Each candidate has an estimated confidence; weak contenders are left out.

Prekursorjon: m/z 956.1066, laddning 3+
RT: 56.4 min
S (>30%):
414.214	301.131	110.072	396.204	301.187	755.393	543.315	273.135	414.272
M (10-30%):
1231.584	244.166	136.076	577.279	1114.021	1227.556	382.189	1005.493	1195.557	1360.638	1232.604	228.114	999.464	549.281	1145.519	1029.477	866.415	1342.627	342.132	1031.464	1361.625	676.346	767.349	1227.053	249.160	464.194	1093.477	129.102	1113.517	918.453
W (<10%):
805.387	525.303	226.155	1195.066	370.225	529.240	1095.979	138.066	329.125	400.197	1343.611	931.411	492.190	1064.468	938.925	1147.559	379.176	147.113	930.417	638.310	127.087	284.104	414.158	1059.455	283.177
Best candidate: LYHYVEWRPM[Oxidation]DEPESYPDEIGPK (99%)
PTMs: oxidation on M10; Chemical formula: C131H184N30O41S; Mass error: +0.8 ppm; Bonds covered: 15 of 22; Protein match: Procollagen galactosyltransferase 2 (COLGALT2, Q8IYK4); Position in protein: 112-134; Protein's organism: Homo sapiens; Measured neutral mass: 2865.298 Da; Order not shown by the fragments: L1-H3, W7-R8, P9-D11, P13-E14, P17-D18
Marked peaks: imm(H) (110.072) | y1-H2O (129.102) | imm(Y) (136.076) | y1 (147.113) | y2-H2O (226.155) | y2 (244.166) | a2 (249.160) | internal YH-CO (273.135) | y3-H2O (283.177) | internal YH (301.131) | y3 (301.187) | internal DEP (342.132) | b3-H2O (396.204) | internal HYV (400.197) | b3 (414.214) | y4 (414.272) | internal YHY (464.194) | y5-H2O (525.303) | internal HYVE (529.240) | y5 (543.315) | a4 (549.281) | b4 (577.279) | b5 (676.346) | y7 (755.393) | b6 (805.387) | y8 (918.453) | b14 2+ (931.411) | y17-CH4SO 2+ (999.464) | y9 (1005.493) | y17 2+ (1031.464) | y18 2+ (1095.979) | y19-CH4SO 2+ (1113.517) | y19-CH4SO 2+ iso1 (1114.021) | y19 2+ (1145.519) | b8 (1147.559) | y20 2+ (1227.053) | y20 2+ iso1 (1227.556) | y11 (1231.584) | y12-H2O (1342.627) | y12-NH3 (1343.611) | y12 (1360.638)

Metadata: Taxonomy: Homo sapiens. Proteins were proteolysed with trypsin. Fragmentation method: HCD.